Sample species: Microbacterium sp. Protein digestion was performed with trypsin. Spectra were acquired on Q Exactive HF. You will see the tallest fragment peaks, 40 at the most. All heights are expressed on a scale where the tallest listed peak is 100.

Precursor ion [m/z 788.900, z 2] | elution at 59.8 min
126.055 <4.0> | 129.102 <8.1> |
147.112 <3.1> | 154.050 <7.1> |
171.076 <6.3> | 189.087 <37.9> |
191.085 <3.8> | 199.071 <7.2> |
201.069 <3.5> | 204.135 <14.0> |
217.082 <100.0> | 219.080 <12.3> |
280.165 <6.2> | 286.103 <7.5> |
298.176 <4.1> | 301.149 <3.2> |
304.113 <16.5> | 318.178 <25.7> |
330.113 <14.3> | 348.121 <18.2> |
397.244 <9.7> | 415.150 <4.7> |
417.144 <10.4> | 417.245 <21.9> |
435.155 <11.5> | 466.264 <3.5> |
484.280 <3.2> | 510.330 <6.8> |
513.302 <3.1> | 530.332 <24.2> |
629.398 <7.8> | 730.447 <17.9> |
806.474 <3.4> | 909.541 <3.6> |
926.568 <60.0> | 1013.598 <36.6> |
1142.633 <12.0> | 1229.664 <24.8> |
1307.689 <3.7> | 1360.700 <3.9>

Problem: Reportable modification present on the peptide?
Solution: No, nothing to report.

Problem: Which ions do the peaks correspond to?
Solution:
* 129.102 = y1-H2O
* 147.112 = y1
* 189.087 = a2
* 191.085 = internal MS-CO
* 199.071 = b2-H2O
* 201.069 = internal MS-H2O
* 204.135 = y2
* 217.082 = b2
* 219.080 = internal MS
* 280.165 = internal PVT-H2O
* 286.103 = internal SES-H2O
* 298.176 = internal PVT
* 301.149 = y3-NH3
* 304.113 = internal SES
* 318.178 = y3
* 330.113 = b3-H2O
* 348.121 = b3
* 397.244 = internal PVTV
* 417.144 = b4-H2O
* 417.245 = y4
* 435.155 = b4
* 510.330 = internal PVTVI
* 513.302 = y5-NH3
* 530.332 = y5
* 629.398 = y6
* 730.447 = y7
* 909.541 = y9-NH3
* 926.568 = y9
* 1013.598 = y10
* 1142.633 = y11
* 1229.664 = y12
* 1360.700 = y13

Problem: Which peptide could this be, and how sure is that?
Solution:
1. SEMSESPVTVIVNGK: 99%

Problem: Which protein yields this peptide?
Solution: SPFH domain-containing protein (PWF71_03425, A0AAJ5VCI7, Microbacterium maritypicum), residues 66 to 80 (shared; other genes: 3).